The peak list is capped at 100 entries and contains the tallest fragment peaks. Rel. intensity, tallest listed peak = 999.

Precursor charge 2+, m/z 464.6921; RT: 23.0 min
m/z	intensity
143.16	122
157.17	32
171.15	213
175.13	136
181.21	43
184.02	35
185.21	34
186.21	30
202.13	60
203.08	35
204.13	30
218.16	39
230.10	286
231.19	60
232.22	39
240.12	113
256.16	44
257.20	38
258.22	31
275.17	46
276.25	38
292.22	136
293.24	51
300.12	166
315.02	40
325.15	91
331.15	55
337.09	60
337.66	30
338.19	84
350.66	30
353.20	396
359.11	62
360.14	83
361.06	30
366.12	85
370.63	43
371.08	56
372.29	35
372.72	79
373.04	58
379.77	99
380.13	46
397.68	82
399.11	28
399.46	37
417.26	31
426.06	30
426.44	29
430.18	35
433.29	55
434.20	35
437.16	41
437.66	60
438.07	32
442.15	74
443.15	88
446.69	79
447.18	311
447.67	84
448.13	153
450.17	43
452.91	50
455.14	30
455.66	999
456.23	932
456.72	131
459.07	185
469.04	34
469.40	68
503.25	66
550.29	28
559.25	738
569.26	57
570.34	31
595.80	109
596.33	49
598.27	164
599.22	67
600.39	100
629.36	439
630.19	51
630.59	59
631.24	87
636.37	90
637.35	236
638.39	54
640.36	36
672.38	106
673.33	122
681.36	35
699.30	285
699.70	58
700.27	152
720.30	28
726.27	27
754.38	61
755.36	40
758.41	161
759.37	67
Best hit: NDTEMYR
Probability correct: 0.90
Molecular formula: C37H57N11O15S | Calculated mass: 927.3756 Da | Intensity explained: 22% | Backbone bonds with an ion: 4 of 6 | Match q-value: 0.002 | From protein: isocitrate lyase (AB1Y20_013432, A0AB34IGD5) | Taxon: Prymnesium parvum | Observed mass: 927.370 Da | Residues whose order the peaks leave open: N1-D2, E4-M5
Assignments:
y(1) 175.13
a(2) 202.13
b(2) 230.10
b(3) 331.15
y(2) 338.19
b(4)-H2O 442.15
b(4)-NH3 443.15
prec-H2O++ 455.66
y(4) 598.27
y(4) isotope 599.22
y(5) 699.30
b(6) 754.38

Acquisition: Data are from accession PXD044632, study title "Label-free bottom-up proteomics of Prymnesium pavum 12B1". Material from Prymnesium parvum was analysed. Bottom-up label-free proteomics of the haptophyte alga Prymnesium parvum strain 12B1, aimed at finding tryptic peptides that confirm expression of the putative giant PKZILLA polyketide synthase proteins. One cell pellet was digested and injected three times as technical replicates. Digestion of the proteins employed trypsin. Data were collected with CID fragmentation on Orbitrap Fusion. Fragment masses are of low resolution, good to about 0.5 m/z.